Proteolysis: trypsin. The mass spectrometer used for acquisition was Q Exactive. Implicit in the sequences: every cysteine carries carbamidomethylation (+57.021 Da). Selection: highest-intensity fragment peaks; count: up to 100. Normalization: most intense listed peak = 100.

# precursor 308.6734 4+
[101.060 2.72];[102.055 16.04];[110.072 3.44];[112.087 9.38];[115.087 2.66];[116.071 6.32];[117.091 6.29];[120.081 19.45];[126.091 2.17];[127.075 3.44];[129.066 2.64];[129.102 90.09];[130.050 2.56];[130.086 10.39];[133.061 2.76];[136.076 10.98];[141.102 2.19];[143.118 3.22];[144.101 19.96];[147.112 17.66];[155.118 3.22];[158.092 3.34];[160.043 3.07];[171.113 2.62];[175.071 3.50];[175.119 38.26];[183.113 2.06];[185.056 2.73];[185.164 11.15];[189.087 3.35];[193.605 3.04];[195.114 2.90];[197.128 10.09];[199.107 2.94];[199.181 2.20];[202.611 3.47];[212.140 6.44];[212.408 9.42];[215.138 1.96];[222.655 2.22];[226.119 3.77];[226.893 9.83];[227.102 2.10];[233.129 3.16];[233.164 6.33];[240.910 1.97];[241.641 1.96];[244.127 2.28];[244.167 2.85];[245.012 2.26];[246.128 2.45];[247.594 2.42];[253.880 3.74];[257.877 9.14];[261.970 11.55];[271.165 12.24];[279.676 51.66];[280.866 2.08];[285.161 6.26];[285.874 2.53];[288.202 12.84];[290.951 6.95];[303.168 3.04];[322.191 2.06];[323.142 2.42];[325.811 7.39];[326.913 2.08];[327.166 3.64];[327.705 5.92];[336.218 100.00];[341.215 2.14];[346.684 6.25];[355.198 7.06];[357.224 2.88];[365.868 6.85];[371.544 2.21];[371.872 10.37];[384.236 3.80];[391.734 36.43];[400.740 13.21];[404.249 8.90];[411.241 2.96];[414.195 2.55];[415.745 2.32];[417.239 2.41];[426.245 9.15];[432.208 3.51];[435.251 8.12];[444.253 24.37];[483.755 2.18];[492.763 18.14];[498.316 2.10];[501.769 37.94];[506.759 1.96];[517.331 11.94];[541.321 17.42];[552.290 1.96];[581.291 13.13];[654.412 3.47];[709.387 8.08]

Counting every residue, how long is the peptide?
The peptide is 10 residues long.

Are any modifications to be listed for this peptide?
No modification to report.

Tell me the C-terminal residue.
Arginine, R.

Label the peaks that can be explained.
y1 +R: 175.119
y2 +L: 288.202
y3 2+ +R: 222.655
y4 2+ +N: 279.676
y5 2+ +I: 336.218
y6 2+ +E: 400.740
y7 2+ +S: 444.253
y8 2+ +D: 501.769
b4: 432.208
y1-NH3: 158.092
y4-NH3: 541.321
y4-NH3 2+: 271.165
y5-NH3 2+: 327.705
y6-H2O 2+: 391.734
y7-H2O 2+: 435.251
y8-H2O 2+: 492.763
b2-H2O: 212.140
b3-H2O: 327.166
b4-H2O: 414.195
KD internal: 244.127
INR internal: 384.236
E immonium: 102.055
R-NH3 immonium: 112.087

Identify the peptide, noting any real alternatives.
TKDSEINRLR
Match confidence: near certain, 99%

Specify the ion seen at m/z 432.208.
Peak m/z 432.208 -> b4: the first 4 residues (TKDS), charge 1+.

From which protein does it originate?
Cytospin-B (Specc1, Q5SXY1), residues 178 to 187.

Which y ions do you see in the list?
y1, y2, y3, y4, y5, y6, y7 and y8.